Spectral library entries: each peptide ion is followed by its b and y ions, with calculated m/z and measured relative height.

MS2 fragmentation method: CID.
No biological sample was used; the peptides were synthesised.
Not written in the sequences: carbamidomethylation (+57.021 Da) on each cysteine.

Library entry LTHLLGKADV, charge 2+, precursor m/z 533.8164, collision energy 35
x:215.139 h:3 ann:b2
x:233.113 h:4 ann:y2
x:304.150 h:2 ann:y3
x:352.198 h:14 ann:b3
x:382.245 h:2 ann:b7++
x:417.763 h:9 ann:b8++
x:426.751 h:100 ann:y8++
x:432.245 h:6 ann:y4
x:465.282 h:18 ann:b4
x:475.277 h:43 ann:b9++
x:477.274 h:14 ann:y9++
x:489.267 h:34 ann:y5
x:578.366 h:18 ann:b5
x:602.351 h:32 ann:y6
x:635.388 h:3 ann:b6
x:715.435 h:20 ann:y7
x:763.482 h:4 ann:b7
x:834.520 h:7 ann:b8
x:852.494 h:5 ann:y8
x:949.547 h:4 ann:b9

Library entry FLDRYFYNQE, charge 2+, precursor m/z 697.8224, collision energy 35
x:261.160 h:4 ann:b2
x:276.119 h:11 ann:y2
x:376.187 h:3 ann:b3
x:390.162 h:21 ann:y3
x:503.245 h:3 ann:b7++
x:532.288 h:20 ann:b4
x:553.225 h:39 ann:y4
x:560.267 h:17 ann:b8++
x:567.746 h:3 ann:y8++
x:624.288 h:100 ann:y9++
x:842.420 h:97 ann:b6
x:863.357 h:6 ann:y6
x:1005.483 h:86 ann:b7
x:1019.458 h:4 ann:y7
x:1119.526 h:39 ann:b8
x:1134.485 h:12 ann:y8
x:1247.569 h:9 ann:y9

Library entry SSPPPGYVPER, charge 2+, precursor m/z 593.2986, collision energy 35
x:401.214 h:1 ann:y3
x:500.283 h:1 ann:y4
x:506.267 h:100 ann:y9++
x:785.383 h:1 ann:b8
x:817.420 h:1 ann:y7
x:914.473 h:3 ann:y8

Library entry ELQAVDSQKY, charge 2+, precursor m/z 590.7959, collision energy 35
x:182.081 h:10 ann:y1
x:243.134 h:3 ann:b2
x:310.176 h:14 ann:y2
x:371.193 h:6 ann:b3
x:438.235 h:4 ann:y3
x:442.230 h:9 ann:b4
x:469.733 h:20 ann:y8++
x:500.259 h:17 ann:b9++
x:525.267 h:16 ann:y4
x:526.275 h:5 ann:y9++
x:541.298 h:23 ann:b5
x:640.294 h:100 ann:y5
x:656.325 h:8 ann:b6
x:739.362 h:23 ann:y6
x:743.357 h:2 ann:b7
x:810.399 h:30 ann:y7
x:871.416 h:10 ann:b8
x:938.458 h:11 ann:y8
x:999.511 h:16 ann:b9

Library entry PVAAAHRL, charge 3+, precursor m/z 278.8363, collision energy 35
x:197.128 h:10 ann:b2
x:213.135 h:19 ann:y3++
x:248.653 h:15 ann:y4++
x:268.166 h:3 ann:b3
x:284.172 h:12 ann:y5++
x:288.203 h:10 ann:y2
x:319.690 h:100 ann:y6++
x:339.203 h:9 ann:b4
x:352.204 h:2 ann:b7++
x:369.224 h:78 ann:y7++
x:410.240 h:4 ann:b5
x:425.262 h:13 ann:y3
x:496.299 h:5 ann:y4
x:567.336 h:2 ann:y5

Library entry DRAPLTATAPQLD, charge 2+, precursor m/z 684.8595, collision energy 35
x:247.129 h:2 ann:y2
x:272.135 h:1 ann:b2
x:343.172 h:2 ann:b3
x:440.225 h:1 ann:b4
x:472.240 h:71 ann:y4
x:497.769 h:1 ann:b10++
x:543.277 h:15 ann:y5
x:553.309 h:10 ann:b5
x:561.799 h:7 ann:b11++
x:618.341 h:32 ann:b12++
x:627.346 h:2 ann:y12++
x:644.325 h:10 ann:y6
x:654.357 h:10 ann:b6
x:715.362 h:6 ann:y7
x:725.394 h:16 ann:b7
x:816.410 h:7 ann:y8
x:826.442 h:20 ann:b8
x:897.479 h:100 ann:b9
x:1026.547 h:4 ann:y10
x:1097.584 h:2 ann:y11
x:1122.590 h:7 ann:b11

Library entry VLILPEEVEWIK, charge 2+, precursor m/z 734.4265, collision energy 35
x:213.160 h:3 ann:b2
x:326.244 h:20 ann:b3
x:439.328 h:16 ann:b4
x:446.276 h:3 ann:y3
x:515.266 h:15 ann:y8++
x:571.808 h:9 ann:y9++
x:575.319 h:3 ann:y4
x:628.350 h:4 ann:y10++
x:674.387 h:3 ann:y5
x:684.892 h:3 ann:y11++
x:794.466 h:1 ann:b7
x:803.430 h:1 ann:y6
x:893.534 h:2 ann:b8
x:932.472 h:2 ann:y7
x:1022.577 h:3 ann:b9
x:1029.525 h:100 ann:y8
x:1142.609 h:22 ann:y9
x:1208.656 h:2 ann:b10
x:1255.693 h:12 ann:y10
x:1321.740 h:3 ann:b11

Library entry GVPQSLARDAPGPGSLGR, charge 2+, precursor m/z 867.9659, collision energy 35
x:345.224 h:2 ann:y3
x:382.208 h:2 ann:b4
x:432.257 h:1 ann:y4
x:469.241 h:2 ann:b5
x:489.278 h:1 ann:y5
x:541.789 h:1 ann:y11++
x:577.307 h:2 ann:y12++
x:586.331 h:3 ann:y6
x:633.849 h:2 ann:y13++
x:643.352 h:5 ann:y7
x:652.341 h:1 ann:b14++
x:653.362 h:2 ann:b7
x:677.365 h:3 ann:y14++
x:695.857 h:2 ann:b15++
x:740.405 h:22 ann:y8
x:741.395 h:4 ann:y15++
x:752.399 h:3 ann:b16++
x:789.921 h:15 ann:y16++
x:809.463 h:7 ann:b8
x:811.442 h:100 ann:y9
x:839.455 h:13 ann:y17++
x:924.490 h:92 ann:b9
x:926.469 h:9 ann:y10
x:995.527 h:12 ann:b10
x:1092.580 h:2 ann:b11
x:1149.601 h:4 ann:b12
x:1266.691 h:6 ann:y13
x:1303.675 h:2 ann:b14
x:1503.791 h:1 ann:b16
x:1560.813 h:6 ann:b17
x:1578.835 h:3 ann:y16

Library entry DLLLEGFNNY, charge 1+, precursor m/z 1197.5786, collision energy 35
x:342.202 h:3 ann:b3
x:410.167 h:3 ann:y3
x:455.286 h:6 ann:b4
x:557.235 h:10 ann:y4
x:584.329 h:21 ann:b5
x:614.257 h:34 ann:y5
x:641.350 h:24 ann:b6
x:743.299 h:67 ann:y6
x:788.419 h:95 ann:b7
x:856.384 h:76 ann:y7
x:902.462 h:41 ann:b8
x:969.468 h:35 ann:y8
x:1016.505 h:100 ann:b9
x:1082.552 h:2 ann:y9

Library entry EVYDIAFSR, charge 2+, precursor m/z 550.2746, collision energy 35
x:175.119 h:1 ann:y1
x:229.118 h:4 ann:b2
x:262.151 h:22 ann:y2
x:392.182 h:3 ann:b3
x:409.219 h:49 ann:y3
x:436.219 h:13 ann:y7++
x:480.257 h:100 ann:y4
x:507.209 h:3 ann:b4
x:593.341 h:16 ann:y5
x:620.293 h:6 ann:b5
x:691.330 h:5 ann:b6
x:708.367 h:14 ann:y6
x:838.398 h:2 ann:b7
x:871.431 h:21 ann:y7

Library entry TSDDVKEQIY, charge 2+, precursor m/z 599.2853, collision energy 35
x:182.081 h:19 ann:y1
x:189.087 h:7 ann:b2
x:295.165 h:19 ann:y2
x:304.114 h:5 ann:b3
x:419.141 h:14 ann:b4
x:423.224 h:2 ann:y3
x:452.206 h:19 ann:b8++
x:505.245 h:2 ann:y8++
x:508.748 h:82 ann:b9++
x:518.209 h:70 ann:b5
x:548.761 h:3 ann:y9++
x:552.266 h:4 ann:y4
x:646.304 h:6 ann:b6
x:680.361 h:50 ann:y5
x:775.347 h:7 ann:b7
x:779.430 h:16 ann:y6
x:894.457 h:12 ann:y7
x:903.405 h:76 ann:b8
x:1009.484 h:32 ann:y8
x:1016.490 h:100 ann:b9
x:1096.516 h:2 ann:y9

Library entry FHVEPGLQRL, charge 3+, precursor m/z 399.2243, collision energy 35
x:208.634 h:6 ann:y3++
x:257.126 h:2 ann:b4++
x:265.176 h:17 ann:y4++
x:285.135 h:2 ann:b2
x:288.203 h:7 ann:y2
x:305.653 h:7 ann:b5++
x:334.164 h:22 ann:b6++
x:342.214 h:25 ann:y6++
x:384.203 h:4 ann:b3
x:390.706 h:92 ann:b7++
x:416.262 h:100 ann:y3
x:454.735 h:8 ann:b8++
x:513.246 h:12 ann:b4
x:524.799 h:1 ann:y9++
x:529.346 h:14 ann:y4
x:532.785 h:10 ann:b9++
x:586.367 h:5 ann:y5
x:667.320 h:26 ann:b6
x:780.404 h:3 ann:b7

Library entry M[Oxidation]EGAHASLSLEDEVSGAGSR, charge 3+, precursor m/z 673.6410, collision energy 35
x:262.151 h:7 ann:y2
x:319.172 h:21 ann:y3
x:390.210 h:14 ann:y4
x:405.144 h:1 ann:b4
x:407.182 h:1 ann:b8++
x:439.204 h:4 ann:y9++
x:447.231 h:71 ann:y5
x:450.698 h:3 ann:b9++
x:503.725 h:2 ann:y10++
x:507.240 h:6 ann:b10++
x:534.263 h:100 ann:y6
x:542.203 h:4 ann:b5
x:560.267 h:4 ann:y11++
x:571.761 h:24 ann:b11++
x:603.784 h:2 ann:y12++
x:629.274 h:30 ann:b12++
x:633.331 h:33 ann:y7
x:660.326 h:3 ann:y13++
x:693.796 h:44 ann:b13++
x:743.330 h:93 ann:b14++
x:762.374 h:8 ann:y8
x:786.846 h:81 ann:b15++
x:807.890 h:2 ann:y16++
x:813.356 h:4 ann:b8
x:815.357 h:16 ann:b16++
x:843.408 h:1 ann:y17++
x:850.875 h:44 ann:b17++
x:871.919 h:6 ann:y18++
x:877.401 h:21 ann:y9
x:879.386 h:18 ann:b18++
x:900.388 h:6 ann:b9
x:922.902 h:9 ann:b19++
x:936.440 h:1 ann:y19++
x:1006.444 h:7 ann:y10
x:1013.472 h:5 ann:b10
x:1142.515 h:7 ann:b11